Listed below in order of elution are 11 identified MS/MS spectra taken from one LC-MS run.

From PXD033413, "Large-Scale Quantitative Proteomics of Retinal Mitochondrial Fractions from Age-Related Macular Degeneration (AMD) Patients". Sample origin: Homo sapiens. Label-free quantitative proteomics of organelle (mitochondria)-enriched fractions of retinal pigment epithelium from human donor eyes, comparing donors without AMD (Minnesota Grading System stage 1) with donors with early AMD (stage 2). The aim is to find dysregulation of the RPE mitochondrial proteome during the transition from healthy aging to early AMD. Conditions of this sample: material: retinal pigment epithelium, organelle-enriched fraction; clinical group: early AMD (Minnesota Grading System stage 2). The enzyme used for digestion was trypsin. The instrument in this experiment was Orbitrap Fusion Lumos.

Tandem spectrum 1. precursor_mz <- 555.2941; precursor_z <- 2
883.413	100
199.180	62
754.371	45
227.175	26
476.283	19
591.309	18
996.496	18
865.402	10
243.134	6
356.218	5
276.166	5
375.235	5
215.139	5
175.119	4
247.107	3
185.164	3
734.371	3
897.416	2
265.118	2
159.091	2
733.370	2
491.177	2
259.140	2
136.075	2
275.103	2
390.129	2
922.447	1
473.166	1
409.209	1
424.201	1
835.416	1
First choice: LLEYDTVTR 99%
Intensity explained: 92%; Taxon: Homo sapiens
Assignments:
ion	m/z
y1	175.12
y2	276.17
y3	375.24
y4	476.28
y5	591.31
y6	754.37
y7	883.41
y8	996.50
b2	227.18
b3	356.22
y2-NH3	259.14
y7-H2O	865.40
a2	199.18
internal-LE-CO	215.14
internal-LE	243.13
imm Y	136.08

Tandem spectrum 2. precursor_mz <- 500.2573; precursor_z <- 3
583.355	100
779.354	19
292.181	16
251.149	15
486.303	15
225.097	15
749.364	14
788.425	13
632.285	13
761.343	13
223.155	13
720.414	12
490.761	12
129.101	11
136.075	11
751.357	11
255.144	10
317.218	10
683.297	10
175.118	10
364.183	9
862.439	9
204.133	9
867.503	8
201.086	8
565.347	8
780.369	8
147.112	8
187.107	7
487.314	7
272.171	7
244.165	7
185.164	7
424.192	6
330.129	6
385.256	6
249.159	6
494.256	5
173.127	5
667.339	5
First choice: HSLYMFHPTLPR 99%
Intensity explained: 60%; Taxon: Homo sapiens
Assignments:
ion	m/z
y1	175.12
y2	272.17
y3	385.26
y4	486.30
y5	583.36
y5++	292.18
y6	720.41
b2	225.10
b5	632.29
b6	779.35
y2-NH3	255.14
y5-H2O	565.35
y8-H2O++	490.76
b6-H2O	761.34
a6	751.36
prec-H2O+++	494.26
internal-SLY	364.18
imm Y	136.08

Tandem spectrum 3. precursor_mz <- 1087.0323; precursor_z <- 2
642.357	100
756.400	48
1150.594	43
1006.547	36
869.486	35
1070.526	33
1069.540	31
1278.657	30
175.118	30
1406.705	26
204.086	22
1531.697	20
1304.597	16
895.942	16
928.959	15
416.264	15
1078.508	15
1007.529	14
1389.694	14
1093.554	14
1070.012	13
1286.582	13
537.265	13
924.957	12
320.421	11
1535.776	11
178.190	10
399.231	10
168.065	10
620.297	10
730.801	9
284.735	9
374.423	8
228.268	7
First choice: [Gln->pyro-Glu]-QTLGPGTEQQGSHLNPEQLR 99%
Intensity explained: 71%; Taxon: Homo sapiens
Assignments:
ion	m/z
y1	175.12
y3	416.26
y5	642.36
y6	756.40
y7	869.49
y8	1006.55
y9	1093.55
y10	1150.59
y11	1278.66
y12	1406.71
y13	1535.78
y16++	895.94
b6	537.27
b13	1304.60
b15	1531.70
y3-NH3	399.23
y12-NH3	1389.69
b7-H2O	620.30
b13-H2O	1286.58
prec-NH3++	1078.51

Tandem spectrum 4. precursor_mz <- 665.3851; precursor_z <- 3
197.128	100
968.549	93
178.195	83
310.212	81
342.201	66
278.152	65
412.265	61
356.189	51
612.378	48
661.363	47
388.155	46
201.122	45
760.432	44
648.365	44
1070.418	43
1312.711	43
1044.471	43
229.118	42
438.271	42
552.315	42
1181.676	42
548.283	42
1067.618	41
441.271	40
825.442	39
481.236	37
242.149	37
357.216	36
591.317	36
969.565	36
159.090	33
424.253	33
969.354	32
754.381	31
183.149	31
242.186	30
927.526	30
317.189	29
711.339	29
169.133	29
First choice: LKDIIVMNVDLQSIHKK 99%
Intensity explained: 29%; Taxon: Homo sapiens
Assignments:
ion	m/z
y3	412.27
y5	612.38
y8	968.55
y9	1067.62
y10	1181.68
y11	1312.71
b2	242.19
b3	357.22
b8	927.53
internal-DII	342.20
internal-DIIV	441.27

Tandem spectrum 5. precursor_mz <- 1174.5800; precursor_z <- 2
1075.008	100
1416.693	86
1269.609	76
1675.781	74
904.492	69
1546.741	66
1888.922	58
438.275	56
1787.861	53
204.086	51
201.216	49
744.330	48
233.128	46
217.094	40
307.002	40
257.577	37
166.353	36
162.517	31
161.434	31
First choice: AKPYTLEEFSYDYFRPPPK 90%
Intensity explained: 48%; Taxon: Homo sapiens
Assignments:
ion	m/z
y4	438.28
y7	904.49
y10	1269.61
y11	1416.69
y14	1787.86
y15	1888.92
y17++	1075.01

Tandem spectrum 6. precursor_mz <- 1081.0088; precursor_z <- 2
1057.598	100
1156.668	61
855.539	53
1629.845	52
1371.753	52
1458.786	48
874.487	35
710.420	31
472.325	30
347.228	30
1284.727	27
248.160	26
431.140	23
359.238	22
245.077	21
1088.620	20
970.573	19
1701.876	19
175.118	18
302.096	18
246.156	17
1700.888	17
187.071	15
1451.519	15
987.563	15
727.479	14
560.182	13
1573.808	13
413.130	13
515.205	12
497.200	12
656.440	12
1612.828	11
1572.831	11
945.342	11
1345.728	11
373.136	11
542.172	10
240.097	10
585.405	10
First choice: [Acetyl]-SGEDEQQEQTIAEDLVVTK 98%
Intensity explained: 27%; Taxon: Homo sapiens
Assignments:
ion	m/z
y2	248.16
y3	347.23
y8	874.49
y9	987.56
y10	1088.62
y12	1345.73
b2	187.07
b4	431.14
b5	560.18
b8	945.34
b4-H2O	413.13
b5-H2O	542.17
internal-GED	302.10
internal-DEQ	373.14
internal-EQQE	515.21

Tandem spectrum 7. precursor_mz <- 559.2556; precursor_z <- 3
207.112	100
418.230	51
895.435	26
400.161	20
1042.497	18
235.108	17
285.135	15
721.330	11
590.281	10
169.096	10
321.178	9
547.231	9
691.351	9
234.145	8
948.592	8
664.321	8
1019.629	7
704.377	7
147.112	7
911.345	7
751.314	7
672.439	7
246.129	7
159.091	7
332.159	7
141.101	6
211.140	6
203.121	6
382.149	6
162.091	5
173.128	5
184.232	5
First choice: SFDFHFGFC[Carbamidomethyl]IPSSK 99%
Intensity explained: 72%; Taxon: Homo sapiens
Assignments:
ion	m/z
y1	147.11
y2	234.15
y3	321.18
y4	418.23
y6	691.35
y8	895.44
y9	1042.50
y10++	590.28
y12++	721.33
b2	235.11
a2	207.11
internal-FH	285.14
internal-DFH	400.16
internal-FDFH	547.23

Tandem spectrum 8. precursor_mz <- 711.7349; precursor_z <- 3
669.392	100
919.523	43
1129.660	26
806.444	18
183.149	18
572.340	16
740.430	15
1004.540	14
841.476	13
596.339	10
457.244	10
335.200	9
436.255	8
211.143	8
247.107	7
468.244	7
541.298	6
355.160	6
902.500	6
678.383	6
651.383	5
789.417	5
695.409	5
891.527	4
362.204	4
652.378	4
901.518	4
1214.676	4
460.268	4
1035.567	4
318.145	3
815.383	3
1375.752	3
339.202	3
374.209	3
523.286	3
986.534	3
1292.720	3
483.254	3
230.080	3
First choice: [Gln->pyro-Glu]-QLVKPEQLPIYTAPPLQSK 99%
Intensity explained: 87%; Taxon: Homo sapiens
Assignments:
ion	m/z
y3	362.20
y5	572.34
y6	669.39
y6++	335.20
y7	740.43
y8	841.48
y9	1004.54
y11	1214.68
b6	678.38
b7	806.44
b8	919.52
b8++	460.27
b10	1129.66
b11	1292.72
y6-H2O	651.38
y9-H2O	986.53
b7-NH3	789.42
b8-H2O	901.52
b8-NH3	902.50
b12-H2O	1375.75
a8	891.53
internal-LP-CO	183.15
internal-LP	211.14
internal-QLP	339.20
internal-PEQ	355.16
internal-PIY	374.21
internal-PPLQ	436.26
internal-PEQL	468.24
internal-KPEQ	483.25
internal-PPLQS	523.29

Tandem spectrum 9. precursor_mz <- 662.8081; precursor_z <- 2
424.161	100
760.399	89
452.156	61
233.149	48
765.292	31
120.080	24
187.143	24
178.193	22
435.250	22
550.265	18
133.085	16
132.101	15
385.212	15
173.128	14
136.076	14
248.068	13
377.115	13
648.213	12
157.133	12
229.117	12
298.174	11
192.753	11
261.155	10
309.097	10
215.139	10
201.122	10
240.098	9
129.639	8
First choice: SC[Carbamidomethyl]EMTGVLDVTL 90%
Intensity explained: 22%; Taxon: Homo sapiens
Assignments:
ion	m/z
y1	132.10
y2	233.15
b2	248.07
b3	377.12
b7	765.29
y2-H2O	215.14
b6-H2O	648.21

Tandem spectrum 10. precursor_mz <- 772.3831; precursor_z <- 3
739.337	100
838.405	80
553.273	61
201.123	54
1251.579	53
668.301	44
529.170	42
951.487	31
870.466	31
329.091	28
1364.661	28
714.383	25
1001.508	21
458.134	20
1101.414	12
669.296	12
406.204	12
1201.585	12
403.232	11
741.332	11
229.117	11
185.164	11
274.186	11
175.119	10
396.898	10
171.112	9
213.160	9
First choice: DIADTYKVETDIIVADFSSGR 90%
Intensity explained: 68%; Taxon: Homo sapiens
Assignments:
ion	m/z
y1	175.12
y4	406.20
y5	553.27
y6	668.30
y7	739.34
y8	838.41
y9	951.49
b2	229.12
b11	1251.58
b12	1364.66
a2	201.12
internal-VA	171.11
internal-IV-CO	185.16
internal-IV	213.16

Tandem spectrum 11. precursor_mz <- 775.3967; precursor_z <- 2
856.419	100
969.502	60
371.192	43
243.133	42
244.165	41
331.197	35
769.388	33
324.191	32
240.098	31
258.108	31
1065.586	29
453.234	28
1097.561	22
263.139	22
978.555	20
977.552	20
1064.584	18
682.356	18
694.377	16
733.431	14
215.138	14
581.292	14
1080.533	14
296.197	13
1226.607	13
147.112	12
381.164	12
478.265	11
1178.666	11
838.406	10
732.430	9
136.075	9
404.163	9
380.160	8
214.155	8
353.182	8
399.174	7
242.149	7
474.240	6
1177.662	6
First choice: [Gln->pyro-Glu]-QVIEQLSSGFFSPK 99%
Intensity explained: 77%; Taxon: Homo sapiens
Assignments:
ion	m/z
y1	147.11
y2	244.17
y3	331.20
y4	478.27
y6	682.36
y7	769.39
y8	856.42
y9	969.50
y10	1097.56
y11	1226.61
b3	324.19
b4	453.23
b5	581.29
b6	694.38
y8-H2O	838.41
y10-NH3	1080.53
a3	296.20
internal-QL-CO	214.16
internal-IE-CO	215.14
internal-EQ-H2O	240.10
internal-QL	242.15
internal-IE	243.13
internal-EQ	258.11
internal-IEQ-H2O	353.18
internal-IEQ	371.19